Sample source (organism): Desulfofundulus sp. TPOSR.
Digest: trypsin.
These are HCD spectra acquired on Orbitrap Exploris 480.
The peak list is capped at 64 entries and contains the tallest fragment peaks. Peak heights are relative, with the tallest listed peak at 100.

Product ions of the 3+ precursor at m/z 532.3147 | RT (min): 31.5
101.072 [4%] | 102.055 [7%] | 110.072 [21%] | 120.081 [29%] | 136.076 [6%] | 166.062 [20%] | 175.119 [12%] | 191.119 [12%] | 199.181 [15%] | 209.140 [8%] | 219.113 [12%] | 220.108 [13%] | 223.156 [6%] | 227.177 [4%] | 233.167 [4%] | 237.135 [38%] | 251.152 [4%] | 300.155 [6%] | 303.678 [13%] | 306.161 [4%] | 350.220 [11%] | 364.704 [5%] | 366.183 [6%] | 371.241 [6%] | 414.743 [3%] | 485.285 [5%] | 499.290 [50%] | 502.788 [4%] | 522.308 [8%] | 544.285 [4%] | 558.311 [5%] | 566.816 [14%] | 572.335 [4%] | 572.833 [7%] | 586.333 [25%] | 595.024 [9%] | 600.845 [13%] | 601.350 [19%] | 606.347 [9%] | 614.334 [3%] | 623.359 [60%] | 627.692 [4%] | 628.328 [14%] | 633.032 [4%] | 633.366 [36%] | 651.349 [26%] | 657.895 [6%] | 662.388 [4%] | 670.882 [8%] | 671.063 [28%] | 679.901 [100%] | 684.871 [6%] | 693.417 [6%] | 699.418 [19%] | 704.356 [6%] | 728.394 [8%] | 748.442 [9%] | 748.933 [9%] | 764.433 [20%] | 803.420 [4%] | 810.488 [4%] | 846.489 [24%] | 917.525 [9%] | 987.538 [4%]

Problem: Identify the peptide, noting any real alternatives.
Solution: VHLLQALVDFQRR
Chance of being right: 99%

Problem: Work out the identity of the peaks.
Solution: 101.07 imm(Q), 110.07 imm(H), 120.08 imm(F), 175.12 y1, 199.18 internal LL-CO, 209.14 a2, 223.16 internal HL-CO, 227.18 internal LL, 237.14 b2, 251.15 internal HL, 303.68 y4++, 350.22 b3, 499.29 y12+++, 502.79 y8++, 566.82 y9++, 606.35 y4, 623.36 y10++, 679.90 y11++, 704.36 y5-NH3, 803.42 y6-NH3, 987.54 y8-NH3
Probably mixed in: FAFLTNPVR, charge 2, m/z 532.80; its peaks: 219.11 b2, 366.18 b3, 371.24 y3, 485.29 y4, 586.33 y5, 699.42 y6, 846.49 y7, 917.53 y8